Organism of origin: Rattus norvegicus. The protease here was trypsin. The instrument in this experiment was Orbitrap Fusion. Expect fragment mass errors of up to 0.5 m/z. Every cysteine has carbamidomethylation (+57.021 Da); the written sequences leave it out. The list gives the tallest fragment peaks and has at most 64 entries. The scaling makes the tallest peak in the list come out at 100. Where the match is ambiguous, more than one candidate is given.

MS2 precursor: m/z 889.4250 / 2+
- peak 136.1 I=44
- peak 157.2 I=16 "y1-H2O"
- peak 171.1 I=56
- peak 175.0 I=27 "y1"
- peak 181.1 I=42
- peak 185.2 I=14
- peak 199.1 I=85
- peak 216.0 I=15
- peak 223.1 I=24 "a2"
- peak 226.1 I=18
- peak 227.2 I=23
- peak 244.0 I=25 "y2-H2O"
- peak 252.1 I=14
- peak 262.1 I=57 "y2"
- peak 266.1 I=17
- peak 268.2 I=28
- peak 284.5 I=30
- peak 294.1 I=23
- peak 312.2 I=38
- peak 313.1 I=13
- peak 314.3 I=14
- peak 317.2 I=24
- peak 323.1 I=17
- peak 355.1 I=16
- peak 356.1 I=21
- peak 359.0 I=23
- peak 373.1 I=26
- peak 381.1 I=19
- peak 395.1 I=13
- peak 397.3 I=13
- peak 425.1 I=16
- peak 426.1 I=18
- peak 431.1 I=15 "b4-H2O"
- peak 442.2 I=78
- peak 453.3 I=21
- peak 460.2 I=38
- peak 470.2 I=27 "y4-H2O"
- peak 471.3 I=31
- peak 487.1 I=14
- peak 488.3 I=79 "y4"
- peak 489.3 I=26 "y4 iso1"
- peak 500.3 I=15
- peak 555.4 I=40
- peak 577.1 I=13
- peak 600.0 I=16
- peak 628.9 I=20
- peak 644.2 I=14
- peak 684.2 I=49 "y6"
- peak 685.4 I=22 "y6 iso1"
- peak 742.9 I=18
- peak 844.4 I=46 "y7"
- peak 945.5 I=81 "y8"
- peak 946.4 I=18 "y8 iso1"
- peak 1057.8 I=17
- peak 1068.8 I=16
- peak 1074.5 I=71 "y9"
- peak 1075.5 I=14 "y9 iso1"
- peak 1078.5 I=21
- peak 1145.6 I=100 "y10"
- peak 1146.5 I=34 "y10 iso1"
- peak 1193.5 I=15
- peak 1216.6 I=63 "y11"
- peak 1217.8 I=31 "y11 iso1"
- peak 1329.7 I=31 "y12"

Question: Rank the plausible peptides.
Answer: YSPTLAAETCPVPESR 0.99

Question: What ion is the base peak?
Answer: m/z 1145.6: y10, the last 10 residues (AETCPVPESR), charge 1+.

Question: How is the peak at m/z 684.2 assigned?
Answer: m/z 684.2 = y6; the last 6 residues (PVPESR), charge 1+.